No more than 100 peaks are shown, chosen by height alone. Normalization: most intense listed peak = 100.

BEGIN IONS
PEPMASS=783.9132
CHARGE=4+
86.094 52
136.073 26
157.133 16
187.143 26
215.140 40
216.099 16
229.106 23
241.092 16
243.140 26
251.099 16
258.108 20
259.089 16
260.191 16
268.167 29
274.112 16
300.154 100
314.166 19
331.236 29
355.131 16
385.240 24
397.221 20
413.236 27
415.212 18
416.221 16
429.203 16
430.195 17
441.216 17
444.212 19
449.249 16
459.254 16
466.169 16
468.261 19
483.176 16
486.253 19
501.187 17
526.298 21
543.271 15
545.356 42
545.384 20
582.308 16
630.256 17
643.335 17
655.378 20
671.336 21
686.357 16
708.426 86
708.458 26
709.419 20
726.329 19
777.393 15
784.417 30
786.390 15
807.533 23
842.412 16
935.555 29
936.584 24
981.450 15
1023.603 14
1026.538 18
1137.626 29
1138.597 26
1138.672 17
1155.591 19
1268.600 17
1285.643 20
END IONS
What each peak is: 86.094 -> imm L/I, 136.073 -> imm Y, 157.133 -> a2, 216.099 -> internal SGA, 260.191 -> y2, 300.154 -> b3, 331.236 -> y3, 385.240 -> a4, 413.236 -> b4, 545.356 -> y5, 655.378 -> b6, 708.426 -> y6, 935.555 -> y9, 1137.626 -> y11
Best match: LADLLEENQEELATIEALDSGAVYTLALK
Posterior probability: 90%
Next best: none
Mods: none | Molecular formula: C138H226N32O50 | Error: +3.6 ppm | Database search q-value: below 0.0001 | Source protein: Mitochondrial 10-formyltetrahydrofolate dehydrogenase (ALDH1L2, Q3SY69) | Protein positions: 513-541 | Species: Homo sapiens

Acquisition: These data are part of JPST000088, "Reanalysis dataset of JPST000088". The sample comes from Homo sapiens. Proteolysis was carried out with trypsin. The instrument in this experiment was TripleTOF 5600.